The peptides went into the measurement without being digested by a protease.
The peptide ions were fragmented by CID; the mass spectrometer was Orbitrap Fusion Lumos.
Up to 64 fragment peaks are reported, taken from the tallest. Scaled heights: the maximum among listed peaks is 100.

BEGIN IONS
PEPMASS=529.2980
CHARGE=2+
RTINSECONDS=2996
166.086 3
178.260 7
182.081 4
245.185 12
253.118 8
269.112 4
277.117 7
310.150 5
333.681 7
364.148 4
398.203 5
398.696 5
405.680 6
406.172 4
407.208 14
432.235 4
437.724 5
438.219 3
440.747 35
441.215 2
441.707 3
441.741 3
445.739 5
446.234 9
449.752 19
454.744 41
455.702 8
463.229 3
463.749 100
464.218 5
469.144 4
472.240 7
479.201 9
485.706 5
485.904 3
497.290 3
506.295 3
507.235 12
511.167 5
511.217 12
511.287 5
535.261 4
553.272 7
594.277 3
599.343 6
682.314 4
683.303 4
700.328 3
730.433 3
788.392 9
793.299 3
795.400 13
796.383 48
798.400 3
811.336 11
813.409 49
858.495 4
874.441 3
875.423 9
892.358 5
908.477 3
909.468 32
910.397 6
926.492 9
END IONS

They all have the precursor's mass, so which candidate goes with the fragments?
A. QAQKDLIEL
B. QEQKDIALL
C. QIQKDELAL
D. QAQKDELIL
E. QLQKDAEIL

Result: D, QAQKDELIL.

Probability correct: 99%
Peak identities: 245.185 y2 +IL, 730.433 y6, 858.495 y7 +Q, 700.328 b6, 813.409 b7 +L, 407.208 b7 2+, 926.492 b8 +I, 463.749 b8 2+, 310.150 b3-H2O, 553.272 b5-H2O, 682.314 b6-H2O, 683.303 b6-NH3, 795.400 b7-H2O, 796.383 b7-NH3, 398.203 b7-H2O 2+, 398.696 b7-NH3 2+, 908.477 b8-H2O, 909.468 b8-NH3, 454.744 b8-H2O 2+